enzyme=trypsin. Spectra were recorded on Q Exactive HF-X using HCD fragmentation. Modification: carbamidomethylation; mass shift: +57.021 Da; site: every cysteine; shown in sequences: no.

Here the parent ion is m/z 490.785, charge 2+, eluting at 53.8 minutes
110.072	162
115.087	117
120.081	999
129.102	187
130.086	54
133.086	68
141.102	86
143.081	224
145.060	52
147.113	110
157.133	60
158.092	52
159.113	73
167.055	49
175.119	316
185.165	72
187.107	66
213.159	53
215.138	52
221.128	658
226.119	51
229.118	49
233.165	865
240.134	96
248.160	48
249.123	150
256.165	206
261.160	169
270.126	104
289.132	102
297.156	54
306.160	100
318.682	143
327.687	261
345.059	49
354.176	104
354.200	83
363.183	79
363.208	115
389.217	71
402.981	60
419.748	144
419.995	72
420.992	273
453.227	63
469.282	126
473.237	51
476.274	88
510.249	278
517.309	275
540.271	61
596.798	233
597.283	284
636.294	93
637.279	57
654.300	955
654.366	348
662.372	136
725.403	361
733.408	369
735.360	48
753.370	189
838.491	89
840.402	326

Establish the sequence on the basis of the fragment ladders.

Precursor record: m/z 490.785 | charge 2+ | neutral mass 979.555 Da.

Take water plus a proton (19.018) as the start and read the y series from the C-terminus:
y1 175.119: +156.101 = R
y? 517.309: +342.190 = maybe R + W; order not shown
y? 654.366: +137.057 = H
y? 725.403: +71.037 = A
y? 838.491: +113.088 = L/I
From the last y ion to the whole peptide (MH+): 142.07 = maybe A + A

b series (read from the N-terminus; start 1.007, a proton):
b? 143.081: +142.074 = maybe A + A
b? 256.165: +113.084 = L/I

These singly charged ions give only part of the sequence: [gap 142.074]LAH[gap 342.190]R. Mass does not tell L from I, so L stands for either.

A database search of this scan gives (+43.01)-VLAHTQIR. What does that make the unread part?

(+43.01)-V accounts for the 142.074 gap (calc. 142.074).
TQI accounts for the 342.190 gap (calc. 342.190).
Calculated mass 979.556 Da; observed 979.555 Da.

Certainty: 0.85
Peaks accounted for:
- 110.072: Imm-H
- 115.087: a1
- 143.081: b1
- 158.092: y1-17
- 175.119: y1
- 256.165: b2
- 318.682: y5-18^2
- 327.687: y5^2
- 354.200: y6-18^2
- 363.208: y6^2
- 419.748: y7^2
- 517.309: y4
- 654.366: y5
- 725.403: y6
- 838.491: y7